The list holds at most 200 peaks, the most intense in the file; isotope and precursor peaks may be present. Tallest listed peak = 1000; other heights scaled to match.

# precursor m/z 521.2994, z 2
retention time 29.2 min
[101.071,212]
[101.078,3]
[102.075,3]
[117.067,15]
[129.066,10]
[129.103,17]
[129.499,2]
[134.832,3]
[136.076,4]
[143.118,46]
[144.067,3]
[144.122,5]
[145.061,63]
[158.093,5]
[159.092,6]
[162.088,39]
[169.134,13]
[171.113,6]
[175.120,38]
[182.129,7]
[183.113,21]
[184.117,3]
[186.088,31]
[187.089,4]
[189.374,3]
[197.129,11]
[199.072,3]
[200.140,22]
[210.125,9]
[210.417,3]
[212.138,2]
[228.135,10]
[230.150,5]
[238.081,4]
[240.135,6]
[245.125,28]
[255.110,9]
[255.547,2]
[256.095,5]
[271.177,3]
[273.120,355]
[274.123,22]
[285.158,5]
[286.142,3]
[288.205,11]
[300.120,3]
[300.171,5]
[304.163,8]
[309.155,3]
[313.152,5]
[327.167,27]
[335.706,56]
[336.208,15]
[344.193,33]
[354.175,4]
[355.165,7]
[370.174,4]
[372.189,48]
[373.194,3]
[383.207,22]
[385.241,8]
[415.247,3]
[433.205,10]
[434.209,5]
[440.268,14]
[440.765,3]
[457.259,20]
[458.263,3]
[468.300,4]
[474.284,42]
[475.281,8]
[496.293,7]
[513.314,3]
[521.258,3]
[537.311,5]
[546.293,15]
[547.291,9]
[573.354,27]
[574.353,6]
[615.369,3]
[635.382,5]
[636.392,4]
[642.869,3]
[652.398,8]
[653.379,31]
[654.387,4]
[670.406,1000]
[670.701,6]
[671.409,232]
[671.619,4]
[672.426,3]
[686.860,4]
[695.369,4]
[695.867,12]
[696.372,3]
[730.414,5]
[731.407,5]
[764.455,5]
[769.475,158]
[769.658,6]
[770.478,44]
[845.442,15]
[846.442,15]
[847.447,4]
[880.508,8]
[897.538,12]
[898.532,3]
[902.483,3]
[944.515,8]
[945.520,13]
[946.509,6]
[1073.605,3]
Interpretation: SGQVPVWLR - 0.99
Modified residues: none; Elemental formula: C48H76N14O12; Precursor mass error: +7.2 ppm; Matched intensity: 84%; Bonds covered: 7 of 8; From protein: Rhodanese-like domain protein (DVU_1368, Q72CB5); Observed mass: 1040.584 Da
Assignments:
* 101.07 = imm(Q)
* 102.08 = imm(Q) M+1
* 117.07 = a2
* 145.06 = b2
* 158.09 = y1-NH3
* 159.09 = imm(W)
* 169.13 = internal VP-CO
* 175.12 = y1
* 186.09 = internal GQ
* 187.09 = internal GQ M+1
* 197.13 = internal VP
* 200.14 = internal QV-CO
* 228.14 = internal QV
* 245.13 = a3
* 255.11 = b3-H2O
* 256.10 = b3-NH3
* 271.18 = y2-NH3
* 273.12 = b3
* 274.12 = b3 M+1
* 285.16 = internal GQV
* 288.21 = y2
* 300.17 = internal WL
* 335.71 = y5^2
* 336.21 = y5^2 M+1
* 344.19 = a4
* 354.18 = b4-H2O
* 355.17 = b4-NH3
* 372.19 = b4
* 373.19 = b4 M+1
* 383.21 = internal PVW
* 385.24 = y6^2
* 457.26 = y3-NH3
* 458.26 = y3-NH3 M+1
* 474.28 = y3
* 496.29 = internal PVWL
* 573.35 = y4
* 574.35 = y4 M+1
* 653.38 = y5-NH3
* 654.39 = y5-NH3 M+1
* 670.41 = y5
* 671.41 = y5 M+1
* 769.48 = y6
* 770.48 = y6 M+1
* 880.51 = y7-NH3
* 897.54 = y7
Probable co-eluting peptide: GIDTTKVDALLEER (3+, m/z 520.62): b2 171.11, b3 286.14, y2 304.16, y3 433.21, y4 546.29, y6 730.41, y7 845.44

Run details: The study's record names Nitratidesulfovibrio vulgaris str. Hildenborough and Methanococcus maripaludis S2. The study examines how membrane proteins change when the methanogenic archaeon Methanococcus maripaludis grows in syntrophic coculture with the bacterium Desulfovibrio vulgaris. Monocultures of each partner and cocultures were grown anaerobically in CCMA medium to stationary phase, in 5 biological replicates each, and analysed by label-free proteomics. Experimental condition: material: whole cells; medium: CCMA medium, anaerobic, 37 °C; time: stationary phase. The digestion used trypsin. The measurements used Orbitrap Exploris 480 as the mass spectrometer and HCD for fragmentation.